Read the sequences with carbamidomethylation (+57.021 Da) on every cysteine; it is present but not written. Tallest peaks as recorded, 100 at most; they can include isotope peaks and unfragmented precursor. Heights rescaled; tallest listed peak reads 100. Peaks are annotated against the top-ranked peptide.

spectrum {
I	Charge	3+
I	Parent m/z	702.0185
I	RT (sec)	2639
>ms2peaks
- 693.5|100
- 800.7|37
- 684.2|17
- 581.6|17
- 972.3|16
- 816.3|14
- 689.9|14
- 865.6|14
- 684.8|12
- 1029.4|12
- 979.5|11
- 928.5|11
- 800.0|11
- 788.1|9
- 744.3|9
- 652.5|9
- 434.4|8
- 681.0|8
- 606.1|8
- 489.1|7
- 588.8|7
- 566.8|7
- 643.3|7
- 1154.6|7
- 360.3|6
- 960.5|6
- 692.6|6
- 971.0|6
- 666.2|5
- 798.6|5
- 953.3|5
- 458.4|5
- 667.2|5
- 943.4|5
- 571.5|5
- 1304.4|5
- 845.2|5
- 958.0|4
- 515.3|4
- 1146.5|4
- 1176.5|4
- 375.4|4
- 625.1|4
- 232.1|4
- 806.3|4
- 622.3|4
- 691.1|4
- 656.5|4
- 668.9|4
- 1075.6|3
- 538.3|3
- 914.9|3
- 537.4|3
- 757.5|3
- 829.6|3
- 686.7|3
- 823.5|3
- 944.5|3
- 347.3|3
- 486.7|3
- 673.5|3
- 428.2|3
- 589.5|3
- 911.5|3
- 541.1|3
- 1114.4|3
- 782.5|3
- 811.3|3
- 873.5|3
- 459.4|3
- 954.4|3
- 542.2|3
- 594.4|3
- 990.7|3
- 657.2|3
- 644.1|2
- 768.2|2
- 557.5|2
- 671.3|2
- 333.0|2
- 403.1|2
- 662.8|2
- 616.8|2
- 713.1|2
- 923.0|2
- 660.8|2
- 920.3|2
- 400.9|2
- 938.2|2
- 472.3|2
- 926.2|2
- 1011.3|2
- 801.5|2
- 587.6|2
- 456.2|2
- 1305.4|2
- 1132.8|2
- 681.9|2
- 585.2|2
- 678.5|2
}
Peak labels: 800.7 (y7), 928.5 (y8), 1075.6 (y9), 606.1 (b6), 816.3 (b8), 972.3 (b10), 1029.4 (b11), 1176.5 (b12), 1304.4 (b13), 652.5 (b13^2), 865.6 (b17^2), 800.0 (b16-18^2), 979.5 (b19^2 or y19-18^2), 1305.4 (b13 M+1)
Best hit: QSM(ox)GGEPIGVGFQPTNIDIK
Certainty: fairly high
Not ruled out: nothing close
Precursor error: +1.4 ppm | Share of listed intensity explained: 25% | Bonds covered: 7 of 19 | Order taken from the database: Q1-E6, P7-I8, G9-V10, P14-I17, D18-K20

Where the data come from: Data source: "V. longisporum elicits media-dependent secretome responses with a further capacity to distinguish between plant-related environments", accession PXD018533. Material from Verticillium longisporum was analysed. The study compares the secreted proteins (exoproteome) of the vascular plant pathogen Verticillium longisporum grown in different media, including non-plant media, pectin-rich simulated xylem medium and xylem sap extracted from Brassica napus. Pre-grown mycelium was shifted into each medium for four days, and supernatant proteins were analysed by gel-based label-free LC-MS/MS. Supernatant proteins precipitated with TCA/acetone, separated by 12% SDS-PAGE, lanes cut into ten slices, in-gel trypsin digestion; C18 PepMap nano-LC with LTQ Velos Pro MS/MS; Proteome Discoverer Sequest/Mascot search, spectral counting. Sample conditions: strain: Vl43; material: culture supernatant (exoproteome); medium: simulated xylem medium; time: 4 days in test medium after 4 days pre-culture. Proteolysis: trypsin. Spectra were acquired by CID fragmentation; the instrument was LTQ Orbitrap Velos. The fragment scans are low resolution (about ±0.5 m/z).